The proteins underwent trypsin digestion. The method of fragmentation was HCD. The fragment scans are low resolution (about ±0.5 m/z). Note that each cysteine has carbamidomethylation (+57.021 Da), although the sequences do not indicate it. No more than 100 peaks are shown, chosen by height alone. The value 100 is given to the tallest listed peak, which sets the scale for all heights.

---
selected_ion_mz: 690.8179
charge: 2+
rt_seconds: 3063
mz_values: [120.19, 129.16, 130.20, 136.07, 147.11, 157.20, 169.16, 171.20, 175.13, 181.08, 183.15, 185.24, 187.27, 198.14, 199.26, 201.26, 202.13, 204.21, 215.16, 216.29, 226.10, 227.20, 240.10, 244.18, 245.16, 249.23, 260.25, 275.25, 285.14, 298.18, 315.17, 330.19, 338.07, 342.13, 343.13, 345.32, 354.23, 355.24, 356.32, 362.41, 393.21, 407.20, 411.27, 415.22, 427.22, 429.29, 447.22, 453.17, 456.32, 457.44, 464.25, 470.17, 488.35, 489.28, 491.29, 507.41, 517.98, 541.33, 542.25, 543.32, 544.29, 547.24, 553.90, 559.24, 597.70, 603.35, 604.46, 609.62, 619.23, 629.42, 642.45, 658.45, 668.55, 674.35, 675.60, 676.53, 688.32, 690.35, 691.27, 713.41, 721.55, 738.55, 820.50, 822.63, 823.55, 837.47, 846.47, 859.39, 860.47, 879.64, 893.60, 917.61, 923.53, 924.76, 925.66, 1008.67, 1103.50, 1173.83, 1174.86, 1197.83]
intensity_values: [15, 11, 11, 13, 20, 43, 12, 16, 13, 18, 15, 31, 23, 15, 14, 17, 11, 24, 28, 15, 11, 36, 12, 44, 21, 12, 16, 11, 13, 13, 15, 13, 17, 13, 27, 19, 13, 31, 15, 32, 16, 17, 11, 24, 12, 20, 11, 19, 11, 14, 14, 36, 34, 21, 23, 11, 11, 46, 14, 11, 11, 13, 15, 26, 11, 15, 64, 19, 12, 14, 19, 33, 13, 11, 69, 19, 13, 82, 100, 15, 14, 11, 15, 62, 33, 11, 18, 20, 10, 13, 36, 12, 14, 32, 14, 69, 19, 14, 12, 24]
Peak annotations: 120.19 is imm(F), 227.20 is b2-18, 275.25 is y2, 345.32 is a3 or y3-17, 355.24 is b3-18, 362.41 is y3, 488.35 is b4, 491.29 is y4, 541.33 is b5-18, 559.24 is b5, 604.46 is y5, 675.60 is y6, 676.53 is y6 isotope, 688.32 is b6-18, 822.63 is y7, 823.55 is y7 isotope, 893.60 is y8, 1008.67 is y9
Leading candidate: EDQDAFALESQK - confident, 99%
PTMs: none | Chemical formula: C58H89N15O24 | Theoretical neutral mass: 1379.6205 Da | Error: +0.5 ppm | Share of listed intensity explained: 30% | Organism: Deinococcus radiodurans | Observed mass: 1379.621 Da